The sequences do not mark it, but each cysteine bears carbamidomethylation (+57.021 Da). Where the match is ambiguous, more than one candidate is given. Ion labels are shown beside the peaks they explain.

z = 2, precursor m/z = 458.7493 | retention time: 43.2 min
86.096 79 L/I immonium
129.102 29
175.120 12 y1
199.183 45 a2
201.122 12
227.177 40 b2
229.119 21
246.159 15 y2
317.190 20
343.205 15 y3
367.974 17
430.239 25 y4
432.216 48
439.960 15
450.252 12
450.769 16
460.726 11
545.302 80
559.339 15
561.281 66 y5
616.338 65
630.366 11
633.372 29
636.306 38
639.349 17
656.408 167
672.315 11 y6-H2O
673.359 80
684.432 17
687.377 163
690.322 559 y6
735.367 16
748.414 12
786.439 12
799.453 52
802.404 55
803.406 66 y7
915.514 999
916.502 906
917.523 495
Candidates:
* IIEMSPAR, probability 99%
PTMs: none | Calculated mass: 915.4848 Da | Mass error: -0.8 ppm | Bond coverage: 7 of 7 | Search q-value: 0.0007
Likely co-fragmented peptide: LDAALADAR, 2+, precursor 458.24. Ions: 229.119 (b2), 545.302 (y5), 616.338 (y6), 687.377 (y7), 802.404 (y8)

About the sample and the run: The sample was sourced from Pseudomonas fluorescens. Sample conditions: material: cells; medium: BHI broth; time: 24 h growth; extract: whole-cell lysate, tryptic digest. Protein digestion was performed with trypsin. The measurements were made on TripleTOF 6600.